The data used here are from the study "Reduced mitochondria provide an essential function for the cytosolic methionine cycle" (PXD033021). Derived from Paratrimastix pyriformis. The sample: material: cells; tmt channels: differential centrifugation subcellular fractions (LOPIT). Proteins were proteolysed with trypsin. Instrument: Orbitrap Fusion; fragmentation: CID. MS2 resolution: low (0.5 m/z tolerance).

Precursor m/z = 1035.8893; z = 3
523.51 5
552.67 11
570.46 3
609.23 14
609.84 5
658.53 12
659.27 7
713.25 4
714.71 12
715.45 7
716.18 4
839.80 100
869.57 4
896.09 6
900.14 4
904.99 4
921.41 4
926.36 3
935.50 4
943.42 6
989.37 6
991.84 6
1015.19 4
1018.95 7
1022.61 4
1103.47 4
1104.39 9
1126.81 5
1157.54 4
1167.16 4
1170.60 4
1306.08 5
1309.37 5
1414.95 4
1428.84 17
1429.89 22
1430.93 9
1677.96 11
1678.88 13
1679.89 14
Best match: [TMT6plex]-EQLLADFGIVLPPPETPTPTQAWEAR
Probability correct: 60%
Precursor neutral mass: 3104.646 Da
Fragment annotation:
839.80,y15^2
1428.84,b11
609.23,b9^2
1678.88,y15 M+1
658.53,b10^2
1677.96,y15
552.67,b8^2
1104.39,y20^2
896.09,y16^2
713.25,b4
1015.19,b17-H2O^2
1103.47,b8